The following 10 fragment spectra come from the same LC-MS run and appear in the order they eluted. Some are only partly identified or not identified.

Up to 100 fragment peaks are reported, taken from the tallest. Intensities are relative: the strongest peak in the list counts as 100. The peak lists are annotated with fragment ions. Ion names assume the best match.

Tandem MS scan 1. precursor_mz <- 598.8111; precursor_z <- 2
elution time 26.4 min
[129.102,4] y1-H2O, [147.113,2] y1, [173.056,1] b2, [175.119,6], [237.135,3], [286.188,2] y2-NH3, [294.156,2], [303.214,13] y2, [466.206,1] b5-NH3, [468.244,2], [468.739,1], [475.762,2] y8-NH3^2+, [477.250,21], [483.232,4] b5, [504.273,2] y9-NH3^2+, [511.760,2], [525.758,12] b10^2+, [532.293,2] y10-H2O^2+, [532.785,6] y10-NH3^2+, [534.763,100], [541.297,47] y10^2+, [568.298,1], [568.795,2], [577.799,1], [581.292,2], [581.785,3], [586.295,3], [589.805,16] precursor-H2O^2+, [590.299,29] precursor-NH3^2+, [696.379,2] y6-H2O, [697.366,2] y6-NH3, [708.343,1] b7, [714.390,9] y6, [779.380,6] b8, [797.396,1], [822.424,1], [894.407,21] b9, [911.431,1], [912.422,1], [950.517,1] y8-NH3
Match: DGGPRPQADRK
Confidence in the match: secure, 99%
Precursor mass error: +1.6 ppm; Matched intensity: 55%; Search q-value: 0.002; Residues the ladder does not order: G3-R5, P6-Q7

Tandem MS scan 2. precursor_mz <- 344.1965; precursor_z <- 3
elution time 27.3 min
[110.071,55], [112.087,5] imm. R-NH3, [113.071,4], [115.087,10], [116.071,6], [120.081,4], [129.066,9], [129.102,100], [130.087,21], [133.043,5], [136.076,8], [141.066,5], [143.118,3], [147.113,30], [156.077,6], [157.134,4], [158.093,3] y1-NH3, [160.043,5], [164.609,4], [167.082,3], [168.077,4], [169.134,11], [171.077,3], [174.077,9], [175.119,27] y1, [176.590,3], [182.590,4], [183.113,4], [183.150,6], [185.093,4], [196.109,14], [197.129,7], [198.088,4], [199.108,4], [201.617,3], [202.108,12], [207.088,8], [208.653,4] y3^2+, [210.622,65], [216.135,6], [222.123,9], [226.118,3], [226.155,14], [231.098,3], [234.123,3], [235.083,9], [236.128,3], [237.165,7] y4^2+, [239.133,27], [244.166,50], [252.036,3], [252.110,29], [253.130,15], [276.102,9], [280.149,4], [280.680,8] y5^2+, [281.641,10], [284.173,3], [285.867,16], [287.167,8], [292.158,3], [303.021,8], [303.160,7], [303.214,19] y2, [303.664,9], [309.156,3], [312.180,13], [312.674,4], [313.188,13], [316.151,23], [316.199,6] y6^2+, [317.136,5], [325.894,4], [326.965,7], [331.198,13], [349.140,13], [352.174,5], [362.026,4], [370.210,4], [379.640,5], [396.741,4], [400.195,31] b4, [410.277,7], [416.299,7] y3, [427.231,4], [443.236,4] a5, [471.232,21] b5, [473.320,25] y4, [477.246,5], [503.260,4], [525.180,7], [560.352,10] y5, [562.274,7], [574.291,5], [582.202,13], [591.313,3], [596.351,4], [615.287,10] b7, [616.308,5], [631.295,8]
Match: GR[+14.0157]GDASGLKR
Confidence in the match: favoured, 70%
Alternatives: GRGD[+14.0157]ASGLKR [outside chance, 15%]; anything else [outside chance, 15%]
The fragments leave the site open.

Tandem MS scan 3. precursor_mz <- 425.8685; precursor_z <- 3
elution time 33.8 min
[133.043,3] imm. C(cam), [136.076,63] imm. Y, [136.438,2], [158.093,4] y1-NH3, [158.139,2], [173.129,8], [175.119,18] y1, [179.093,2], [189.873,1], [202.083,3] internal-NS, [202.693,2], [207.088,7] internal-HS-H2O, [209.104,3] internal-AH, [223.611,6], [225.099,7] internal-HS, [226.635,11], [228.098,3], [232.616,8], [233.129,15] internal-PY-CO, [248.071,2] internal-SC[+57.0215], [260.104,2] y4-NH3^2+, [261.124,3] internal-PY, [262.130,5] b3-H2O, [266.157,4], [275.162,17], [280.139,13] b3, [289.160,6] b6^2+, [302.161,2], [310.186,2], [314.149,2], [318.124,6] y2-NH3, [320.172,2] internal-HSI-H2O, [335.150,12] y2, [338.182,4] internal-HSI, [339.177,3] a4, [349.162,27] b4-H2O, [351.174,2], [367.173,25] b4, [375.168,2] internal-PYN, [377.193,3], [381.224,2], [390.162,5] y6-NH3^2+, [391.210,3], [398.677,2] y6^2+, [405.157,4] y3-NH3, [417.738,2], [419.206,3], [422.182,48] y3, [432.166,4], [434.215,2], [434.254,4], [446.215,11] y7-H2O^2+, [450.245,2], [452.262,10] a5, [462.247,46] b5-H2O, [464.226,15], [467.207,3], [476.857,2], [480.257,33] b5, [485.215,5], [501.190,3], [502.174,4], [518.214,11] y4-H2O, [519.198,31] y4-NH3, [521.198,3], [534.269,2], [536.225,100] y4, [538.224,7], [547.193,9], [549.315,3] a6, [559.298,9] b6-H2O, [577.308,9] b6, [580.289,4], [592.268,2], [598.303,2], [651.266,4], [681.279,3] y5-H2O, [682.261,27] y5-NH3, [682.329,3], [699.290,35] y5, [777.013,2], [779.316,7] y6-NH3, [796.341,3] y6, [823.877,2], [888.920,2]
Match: AAHSIPYNSC[+57.0215]R
Confidence in the match: secure, 99%
Precursor mass error: +0.8 ppm; Matched intensity: 79%; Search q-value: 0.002; Residues the ladder does not order: A1-H3

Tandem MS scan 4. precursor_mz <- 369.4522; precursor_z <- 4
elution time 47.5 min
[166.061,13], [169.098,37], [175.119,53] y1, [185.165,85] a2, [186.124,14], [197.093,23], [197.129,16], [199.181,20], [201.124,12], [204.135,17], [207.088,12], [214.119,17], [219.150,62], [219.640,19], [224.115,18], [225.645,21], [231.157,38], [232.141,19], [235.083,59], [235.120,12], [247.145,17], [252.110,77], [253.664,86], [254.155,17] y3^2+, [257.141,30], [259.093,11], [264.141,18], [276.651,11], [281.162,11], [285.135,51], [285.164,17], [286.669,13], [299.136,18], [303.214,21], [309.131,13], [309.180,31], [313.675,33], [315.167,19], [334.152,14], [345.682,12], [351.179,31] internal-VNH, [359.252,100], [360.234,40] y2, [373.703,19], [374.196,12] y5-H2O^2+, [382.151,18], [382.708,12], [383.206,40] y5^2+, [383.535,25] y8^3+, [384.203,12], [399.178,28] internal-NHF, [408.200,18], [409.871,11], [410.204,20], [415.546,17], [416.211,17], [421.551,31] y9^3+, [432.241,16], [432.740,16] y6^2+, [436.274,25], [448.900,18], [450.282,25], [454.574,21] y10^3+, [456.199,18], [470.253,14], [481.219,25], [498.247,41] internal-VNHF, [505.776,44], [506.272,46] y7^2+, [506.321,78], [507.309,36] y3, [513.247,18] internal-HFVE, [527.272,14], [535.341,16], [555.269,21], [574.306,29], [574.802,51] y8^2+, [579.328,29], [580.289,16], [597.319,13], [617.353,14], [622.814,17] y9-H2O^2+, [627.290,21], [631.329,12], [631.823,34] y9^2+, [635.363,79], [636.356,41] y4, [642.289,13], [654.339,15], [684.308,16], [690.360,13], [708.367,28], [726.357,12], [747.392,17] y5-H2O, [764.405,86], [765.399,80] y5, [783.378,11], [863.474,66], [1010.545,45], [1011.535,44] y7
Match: LVNHFVEEFK[+57.0215]R
Confidence in the match: uncertain, 60%
Alternatives: LVNHFVEE[+57.0215]FKR [outside chance, 10%]; LVNHFVE[+57.0215]EFKR [outside chance, 5%]; anything else [outside chance, 25%]
The fragments leave the site open.

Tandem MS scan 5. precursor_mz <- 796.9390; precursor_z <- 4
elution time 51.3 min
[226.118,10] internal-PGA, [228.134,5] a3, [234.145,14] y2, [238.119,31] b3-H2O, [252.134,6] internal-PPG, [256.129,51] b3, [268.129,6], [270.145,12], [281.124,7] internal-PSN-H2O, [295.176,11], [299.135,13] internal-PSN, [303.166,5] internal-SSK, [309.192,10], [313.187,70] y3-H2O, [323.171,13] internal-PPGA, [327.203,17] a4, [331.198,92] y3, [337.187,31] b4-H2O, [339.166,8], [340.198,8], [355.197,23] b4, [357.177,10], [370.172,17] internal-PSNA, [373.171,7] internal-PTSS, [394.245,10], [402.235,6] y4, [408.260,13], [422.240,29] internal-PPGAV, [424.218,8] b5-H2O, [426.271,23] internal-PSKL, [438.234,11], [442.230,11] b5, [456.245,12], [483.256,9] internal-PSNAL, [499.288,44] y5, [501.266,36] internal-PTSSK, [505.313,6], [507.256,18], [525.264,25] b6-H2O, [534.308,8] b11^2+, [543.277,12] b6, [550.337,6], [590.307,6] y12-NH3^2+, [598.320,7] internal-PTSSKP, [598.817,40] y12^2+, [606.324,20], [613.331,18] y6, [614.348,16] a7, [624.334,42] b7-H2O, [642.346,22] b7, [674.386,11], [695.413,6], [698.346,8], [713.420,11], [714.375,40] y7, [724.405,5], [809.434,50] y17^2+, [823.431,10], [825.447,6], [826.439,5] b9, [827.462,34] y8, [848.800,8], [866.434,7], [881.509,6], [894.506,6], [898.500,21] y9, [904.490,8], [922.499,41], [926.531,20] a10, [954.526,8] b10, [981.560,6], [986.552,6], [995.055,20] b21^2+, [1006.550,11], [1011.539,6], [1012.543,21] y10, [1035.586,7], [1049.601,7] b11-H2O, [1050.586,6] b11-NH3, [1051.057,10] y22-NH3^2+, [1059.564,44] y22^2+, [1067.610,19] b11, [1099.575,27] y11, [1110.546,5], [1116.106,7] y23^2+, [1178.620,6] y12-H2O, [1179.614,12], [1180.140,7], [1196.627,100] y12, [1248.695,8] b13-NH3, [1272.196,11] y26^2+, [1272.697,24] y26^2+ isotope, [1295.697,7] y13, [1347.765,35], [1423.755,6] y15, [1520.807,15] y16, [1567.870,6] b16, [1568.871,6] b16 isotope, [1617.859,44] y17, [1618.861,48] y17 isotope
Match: PASVSTVPSKLPTSSKPPGAVPSNALTNPAPSK
Confidence in the match: secure, 99%
Precursor mass error: +4.1 ppm; Matched intensity: 78%; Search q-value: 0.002; Residues the ladder does not order: P1-S3, P8-S9, P12-K16, G19-A20, S32-K33

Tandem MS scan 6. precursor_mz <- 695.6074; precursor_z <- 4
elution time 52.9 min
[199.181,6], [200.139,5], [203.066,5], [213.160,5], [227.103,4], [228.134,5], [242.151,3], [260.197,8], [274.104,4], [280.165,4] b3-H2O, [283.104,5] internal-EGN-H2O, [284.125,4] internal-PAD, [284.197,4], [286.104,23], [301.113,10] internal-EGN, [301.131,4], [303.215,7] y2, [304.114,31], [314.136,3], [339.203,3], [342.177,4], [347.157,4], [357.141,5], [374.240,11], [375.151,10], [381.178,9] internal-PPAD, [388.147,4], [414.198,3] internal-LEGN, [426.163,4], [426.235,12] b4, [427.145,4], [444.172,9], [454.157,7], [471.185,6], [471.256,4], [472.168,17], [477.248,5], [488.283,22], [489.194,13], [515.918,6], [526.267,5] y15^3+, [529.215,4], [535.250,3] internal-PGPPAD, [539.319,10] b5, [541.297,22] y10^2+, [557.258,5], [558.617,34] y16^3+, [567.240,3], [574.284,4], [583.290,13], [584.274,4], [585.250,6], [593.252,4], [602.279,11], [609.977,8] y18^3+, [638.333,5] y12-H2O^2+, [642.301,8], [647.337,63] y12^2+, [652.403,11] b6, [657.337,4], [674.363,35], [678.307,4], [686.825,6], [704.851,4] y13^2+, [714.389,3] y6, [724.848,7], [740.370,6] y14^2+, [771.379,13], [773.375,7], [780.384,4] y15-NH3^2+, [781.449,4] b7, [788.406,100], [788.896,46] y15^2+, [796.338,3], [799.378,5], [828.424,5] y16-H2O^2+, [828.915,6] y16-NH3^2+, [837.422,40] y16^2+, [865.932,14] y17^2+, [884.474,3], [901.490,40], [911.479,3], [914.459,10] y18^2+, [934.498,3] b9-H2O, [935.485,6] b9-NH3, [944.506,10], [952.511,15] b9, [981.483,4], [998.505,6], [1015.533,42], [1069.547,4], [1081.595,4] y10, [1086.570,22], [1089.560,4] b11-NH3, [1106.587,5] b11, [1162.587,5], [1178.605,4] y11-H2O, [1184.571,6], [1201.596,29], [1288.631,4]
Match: PSIQLLEGNPGPPADPDGGPRPQADRK
Confidence in the match: secure, 99%
Precursor mass error: -1.6 ppm; Matched intensity: 37%; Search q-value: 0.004; Residues the ladder does not order: P1-Q4, G8-N9, P16-D17, G18-R21, P22-D25, R26-K27

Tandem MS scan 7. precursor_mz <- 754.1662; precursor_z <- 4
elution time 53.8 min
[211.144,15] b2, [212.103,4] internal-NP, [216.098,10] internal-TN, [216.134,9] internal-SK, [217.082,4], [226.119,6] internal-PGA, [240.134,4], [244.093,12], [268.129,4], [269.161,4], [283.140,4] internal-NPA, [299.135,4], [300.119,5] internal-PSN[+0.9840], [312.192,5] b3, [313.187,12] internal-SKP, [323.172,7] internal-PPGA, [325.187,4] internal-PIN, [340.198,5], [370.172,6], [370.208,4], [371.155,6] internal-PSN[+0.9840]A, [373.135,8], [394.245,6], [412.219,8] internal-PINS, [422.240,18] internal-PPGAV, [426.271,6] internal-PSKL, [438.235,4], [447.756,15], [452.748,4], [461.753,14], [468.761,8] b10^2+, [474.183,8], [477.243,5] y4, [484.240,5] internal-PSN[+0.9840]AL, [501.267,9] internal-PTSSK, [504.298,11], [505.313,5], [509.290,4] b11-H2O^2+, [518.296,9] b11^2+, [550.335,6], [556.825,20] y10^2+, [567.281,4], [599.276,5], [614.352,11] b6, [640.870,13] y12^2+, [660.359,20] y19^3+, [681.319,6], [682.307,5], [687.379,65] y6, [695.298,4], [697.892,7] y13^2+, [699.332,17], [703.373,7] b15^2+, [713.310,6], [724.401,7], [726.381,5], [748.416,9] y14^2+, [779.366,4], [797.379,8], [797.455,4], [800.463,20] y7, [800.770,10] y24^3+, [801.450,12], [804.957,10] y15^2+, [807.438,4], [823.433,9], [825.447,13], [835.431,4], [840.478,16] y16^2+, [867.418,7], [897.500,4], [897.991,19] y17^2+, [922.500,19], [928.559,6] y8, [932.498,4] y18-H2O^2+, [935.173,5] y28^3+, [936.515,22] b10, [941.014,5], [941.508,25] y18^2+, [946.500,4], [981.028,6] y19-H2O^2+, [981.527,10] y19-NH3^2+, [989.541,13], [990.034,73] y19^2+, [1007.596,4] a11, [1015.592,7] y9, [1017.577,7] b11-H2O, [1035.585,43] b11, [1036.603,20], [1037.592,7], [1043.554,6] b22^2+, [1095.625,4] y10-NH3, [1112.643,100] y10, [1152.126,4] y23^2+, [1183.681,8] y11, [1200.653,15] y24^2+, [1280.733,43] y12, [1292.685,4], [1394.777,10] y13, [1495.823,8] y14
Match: LPTSSKPPGAVPSN[+0.9840]ALTNPAPSKLPINSTR
Confidence in the match: secure, 98%
Precursor mass error: +3.7 ppm; Matched intensity: 71%; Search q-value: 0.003; Residues the ladder does not order: L1-P2, S4-K6, P8-A10, P25-I26, N27-R30

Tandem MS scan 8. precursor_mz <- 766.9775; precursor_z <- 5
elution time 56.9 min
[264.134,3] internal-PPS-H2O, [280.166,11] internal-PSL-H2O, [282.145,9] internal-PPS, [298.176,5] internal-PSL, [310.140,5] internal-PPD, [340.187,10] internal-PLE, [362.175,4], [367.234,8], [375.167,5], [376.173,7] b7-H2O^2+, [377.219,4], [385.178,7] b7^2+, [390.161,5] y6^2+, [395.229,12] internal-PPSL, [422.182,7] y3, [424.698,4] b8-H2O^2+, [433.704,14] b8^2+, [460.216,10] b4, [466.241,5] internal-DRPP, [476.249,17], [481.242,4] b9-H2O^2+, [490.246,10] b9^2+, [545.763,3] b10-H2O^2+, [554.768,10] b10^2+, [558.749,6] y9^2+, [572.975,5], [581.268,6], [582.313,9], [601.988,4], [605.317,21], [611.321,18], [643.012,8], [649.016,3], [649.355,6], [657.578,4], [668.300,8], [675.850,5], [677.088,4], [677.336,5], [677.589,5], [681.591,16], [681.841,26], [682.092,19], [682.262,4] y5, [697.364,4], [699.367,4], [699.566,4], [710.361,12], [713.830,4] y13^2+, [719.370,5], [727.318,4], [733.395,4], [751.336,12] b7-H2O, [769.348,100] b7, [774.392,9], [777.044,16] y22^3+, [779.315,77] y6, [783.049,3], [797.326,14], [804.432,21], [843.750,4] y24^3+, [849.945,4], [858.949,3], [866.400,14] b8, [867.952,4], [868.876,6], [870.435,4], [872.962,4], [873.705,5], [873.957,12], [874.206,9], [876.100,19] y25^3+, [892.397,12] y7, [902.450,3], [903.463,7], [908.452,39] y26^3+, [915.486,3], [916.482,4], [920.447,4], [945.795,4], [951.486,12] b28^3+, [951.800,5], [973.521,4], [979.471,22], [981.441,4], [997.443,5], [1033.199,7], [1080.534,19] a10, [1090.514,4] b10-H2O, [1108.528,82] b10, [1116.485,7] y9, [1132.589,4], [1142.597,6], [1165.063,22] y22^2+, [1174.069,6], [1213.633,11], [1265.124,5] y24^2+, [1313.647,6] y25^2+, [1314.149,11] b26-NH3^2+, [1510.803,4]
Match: TSDRPPDPLEPPSLPAERPGPPTPAAAHSIPYN[-17.0265]SC[+57.0215]R
Confidence in the match: uncertain, 40%
Alternatives: anything else [uncertain, 60%]

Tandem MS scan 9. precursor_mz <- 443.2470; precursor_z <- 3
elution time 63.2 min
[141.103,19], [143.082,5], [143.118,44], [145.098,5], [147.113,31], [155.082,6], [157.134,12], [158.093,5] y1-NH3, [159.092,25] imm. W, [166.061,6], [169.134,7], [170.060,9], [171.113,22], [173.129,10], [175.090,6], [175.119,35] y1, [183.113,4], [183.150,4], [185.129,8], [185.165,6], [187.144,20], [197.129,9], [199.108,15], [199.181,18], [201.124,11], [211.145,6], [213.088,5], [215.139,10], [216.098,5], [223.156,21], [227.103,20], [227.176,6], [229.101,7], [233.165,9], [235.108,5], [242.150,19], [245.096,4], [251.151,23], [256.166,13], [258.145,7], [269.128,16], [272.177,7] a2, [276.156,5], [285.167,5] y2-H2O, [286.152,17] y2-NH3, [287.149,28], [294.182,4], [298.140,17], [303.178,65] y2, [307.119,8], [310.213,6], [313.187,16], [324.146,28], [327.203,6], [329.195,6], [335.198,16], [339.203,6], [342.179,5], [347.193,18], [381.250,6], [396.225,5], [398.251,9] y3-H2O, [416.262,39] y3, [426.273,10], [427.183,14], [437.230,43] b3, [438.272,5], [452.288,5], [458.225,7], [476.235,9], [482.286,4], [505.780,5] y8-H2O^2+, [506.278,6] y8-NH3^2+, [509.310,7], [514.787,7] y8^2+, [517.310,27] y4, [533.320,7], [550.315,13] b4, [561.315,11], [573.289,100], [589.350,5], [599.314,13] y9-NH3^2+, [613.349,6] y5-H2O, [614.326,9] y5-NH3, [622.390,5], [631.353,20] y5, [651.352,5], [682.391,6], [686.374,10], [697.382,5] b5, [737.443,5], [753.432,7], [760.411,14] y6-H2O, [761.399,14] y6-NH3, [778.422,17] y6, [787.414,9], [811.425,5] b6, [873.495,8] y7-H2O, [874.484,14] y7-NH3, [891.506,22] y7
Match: LWHLFNTLQR
Confidence in the match: secure, 99%
Precursor mass error: -0.4 ppm; Matched intensity: 34%; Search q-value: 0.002; Residues the ladder does not order: L1-W2

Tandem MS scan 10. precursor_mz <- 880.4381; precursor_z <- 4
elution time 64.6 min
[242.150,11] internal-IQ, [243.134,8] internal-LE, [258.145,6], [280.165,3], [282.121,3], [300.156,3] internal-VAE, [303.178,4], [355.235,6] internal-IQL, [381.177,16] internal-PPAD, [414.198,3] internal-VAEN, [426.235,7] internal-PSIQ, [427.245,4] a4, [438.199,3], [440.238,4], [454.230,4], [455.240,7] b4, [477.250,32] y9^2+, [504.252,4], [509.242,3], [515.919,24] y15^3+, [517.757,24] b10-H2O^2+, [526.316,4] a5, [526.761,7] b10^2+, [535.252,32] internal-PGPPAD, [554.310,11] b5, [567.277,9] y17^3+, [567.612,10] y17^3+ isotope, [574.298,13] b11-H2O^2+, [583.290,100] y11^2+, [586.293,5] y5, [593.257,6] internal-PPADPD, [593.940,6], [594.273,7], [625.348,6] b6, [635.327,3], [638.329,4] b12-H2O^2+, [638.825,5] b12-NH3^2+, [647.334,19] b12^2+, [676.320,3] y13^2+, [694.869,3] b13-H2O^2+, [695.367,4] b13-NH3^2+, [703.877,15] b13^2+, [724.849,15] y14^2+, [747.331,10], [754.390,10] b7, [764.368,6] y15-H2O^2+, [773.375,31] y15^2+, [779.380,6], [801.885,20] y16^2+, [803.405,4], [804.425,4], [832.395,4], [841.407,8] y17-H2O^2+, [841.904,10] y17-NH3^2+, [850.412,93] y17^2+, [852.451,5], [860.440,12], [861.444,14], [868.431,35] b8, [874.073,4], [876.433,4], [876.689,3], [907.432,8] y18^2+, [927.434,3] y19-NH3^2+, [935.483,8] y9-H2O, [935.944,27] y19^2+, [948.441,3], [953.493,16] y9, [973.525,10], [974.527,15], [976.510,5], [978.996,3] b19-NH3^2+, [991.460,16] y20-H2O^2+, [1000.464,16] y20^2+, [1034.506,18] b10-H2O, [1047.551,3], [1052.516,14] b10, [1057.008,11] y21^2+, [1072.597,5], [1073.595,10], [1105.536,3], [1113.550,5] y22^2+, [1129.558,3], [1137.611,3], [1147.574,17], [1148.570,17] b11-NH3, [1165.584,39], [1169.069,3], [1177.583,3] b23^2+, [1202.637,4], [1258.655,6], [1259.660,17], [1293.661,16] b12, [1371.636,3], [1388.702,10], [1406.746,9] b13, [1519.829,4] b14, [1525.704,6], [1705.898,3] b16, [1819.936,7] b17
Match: FGIHVAENPSIQLLEGNPGPPADPDGGPRPQADR
Confidence in the match: secure, 99%
Precursor mass error: -3.0 ppm; Matched intensity: 74%; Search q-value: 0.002; Residues the ladder does not order: F1-H4, P9-S10, I11-Q12, A22-D23, P24-D25, G26-R29, P30-R34

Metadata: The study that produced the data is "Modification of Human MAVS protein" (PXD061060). Sample: Homo sapiens. The study maps succination sites on the human MAVS protein. MAVS was expressed in HEK293 cells, immunoprecipitated, gel-purified and digested with trypsin for LC-MS/MS identification of modified residues. HEK293 cells transfected with MAVS plasmid 24 h; MAVS immunoprecipitated, SDS-PAGE band excised, DTT/iodoacetamide, trypsin in-gel digestion; C18 nanoLC 85-min gradient, Ultimate 3000 coupled to Orbitrap Exploris 480. Enzyme: trypsin. These are HCD spectra acquired on Orbitrap Exploris 480.